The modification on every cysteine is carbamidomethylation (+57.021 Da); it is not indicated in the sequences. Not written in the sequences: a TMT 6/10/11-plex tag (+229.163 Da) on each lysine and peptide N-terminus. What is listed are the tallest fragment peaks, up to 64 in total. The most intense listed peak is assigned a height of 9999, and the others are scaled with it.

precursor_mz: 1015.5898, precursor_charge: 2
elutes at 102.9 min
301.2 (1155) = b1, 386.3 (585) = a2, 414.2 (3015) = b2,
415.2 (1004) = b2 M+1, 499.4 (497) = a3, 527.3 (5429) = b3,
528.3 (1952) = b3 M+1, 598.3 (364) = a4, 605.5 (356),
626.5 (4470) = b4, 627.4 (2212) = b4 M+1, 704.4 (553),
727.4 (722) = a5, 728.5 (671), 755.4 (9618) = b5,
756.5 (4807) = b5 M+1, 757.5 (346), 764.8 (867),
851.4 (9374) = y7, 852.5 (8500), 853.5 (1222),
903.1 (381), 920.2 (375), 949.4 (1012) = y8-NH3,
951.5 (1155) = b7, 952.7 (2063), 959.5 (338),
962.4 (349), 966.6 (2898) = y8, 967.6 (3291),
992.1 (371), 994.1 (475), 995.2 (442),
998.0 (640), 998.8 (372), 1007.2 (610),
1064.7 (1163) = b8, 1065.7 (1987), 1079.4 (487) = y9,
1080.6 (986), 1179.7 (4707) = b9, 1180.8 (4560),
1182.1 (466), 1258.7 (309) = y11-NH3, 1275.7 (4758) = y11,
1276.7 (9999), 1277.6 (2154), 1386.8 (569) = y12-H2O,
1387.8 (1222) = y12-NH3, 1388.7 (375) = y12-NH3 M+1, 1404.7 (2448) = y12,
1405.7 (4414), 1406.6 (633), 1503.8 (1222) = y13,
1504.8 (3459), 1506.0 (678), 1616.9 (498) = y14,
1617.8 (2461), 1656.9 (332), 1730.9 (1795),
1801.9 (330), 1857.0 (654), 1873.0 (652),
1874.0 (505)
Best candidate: ALLVEPVIN(+0.98)SYLLAER (confident)
Modified residues: deamidation on N9; Molecular formula: C91[13C]4H157N20[15N]O27; Monoisotopic mass: 2029.1662 Da; Mass error: -0.6 ppm; Explained intensity: 54%; Bond coverage: 8 of 15; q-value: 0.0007; Protein: Protein-glutamine gamma-glutamyltransferase 2 (TGM2, P21980); Protein positions: 565-580; Species: Homo sapiens; Order not shown by the fragments: P6-V7, S10-R16

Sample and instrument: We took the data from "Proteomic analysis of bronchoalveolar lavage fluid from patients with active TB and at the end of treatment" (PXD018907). The biological material was derived from Homo sapiens. The enzyme used for digestion was trypsin. Precursors were fragmented using CID; instrument: Orbitrap Fusion Lumos. The fragment scans are low resolution (about ±0.5 m/z).